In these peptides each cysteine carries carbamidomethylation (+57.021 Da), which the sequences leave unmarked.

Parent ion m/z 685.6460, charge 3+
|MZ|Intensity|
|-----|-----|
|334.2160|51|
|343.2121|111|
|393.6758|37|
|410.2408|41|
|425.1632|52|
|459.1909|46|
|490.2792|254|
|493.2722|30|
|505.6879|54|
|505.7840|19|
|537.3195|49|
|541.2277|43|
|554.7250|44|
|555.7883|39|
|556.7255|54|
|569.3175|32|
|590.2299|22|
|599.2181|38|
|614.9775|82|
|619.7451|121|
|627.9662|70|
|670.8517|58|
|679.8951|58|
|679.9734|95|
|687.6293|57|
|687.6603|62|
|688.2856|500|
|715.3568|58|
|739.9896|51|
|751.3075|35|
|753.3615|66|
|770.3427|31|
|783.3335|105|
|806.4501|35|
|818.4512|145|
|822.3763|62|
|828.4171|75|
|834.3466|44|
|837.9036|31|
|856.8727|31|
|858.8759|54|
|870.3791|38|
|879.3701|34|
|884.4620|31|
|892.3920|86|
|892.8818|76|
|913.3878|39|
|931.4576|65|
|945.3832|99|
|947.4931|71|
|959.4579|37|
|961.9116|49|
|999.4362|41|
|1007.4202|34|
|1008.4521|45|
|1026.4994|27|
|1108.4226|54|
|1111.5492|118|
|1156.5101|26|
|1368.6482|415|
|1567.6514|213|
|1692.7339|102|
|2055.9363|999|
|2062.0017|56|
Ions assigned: 343.2121 -> y3; 490.2792 -> y4; 554.7250 -> b9²⁺; 555.7883 -> y8²⁺; 679.9734 -> precursor-NH3³⁺; 688.2856 -> b6; 783.3335 -> b12²⁺; 818.4512 -> y6; 856.8727 -> b13²⁺; 892.3920 -> b14²⁺; 945.3832 -> b8; 947.4931 -> y7; 999.4362 -> y15²⁺; 1108.4226 -> b9
Potential peptides:
#1 GAHYCVPCYENK(hib)FAPR [90%]
Modified residues: hydroxyisobutyrylation on K12
Chemical formula: C91H131N25O26S2
Calculated mass: 2053.9139 Da
Precursor mass error: +1.1 ppm
Explained intensity: 29%
Bond coverage: 8 of 15
Protein: Four and a half LIM domains protein 3 (Fhl3, Q9R059)
Residues: 146-161
Species: Mus musculus
Precursor neutral mass: 2053.916 Da
Stretches of unproven order: A2-V6, P7-C8, N11-K12, P15-R16

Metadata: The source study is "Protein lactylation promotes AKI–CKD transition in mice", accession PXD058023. Organism(s): Mus musculus. The proteins were cleaved with trypsin. Run on timsTOF Pro. Charge deconvolution was applied to those fragments whose charge was readable.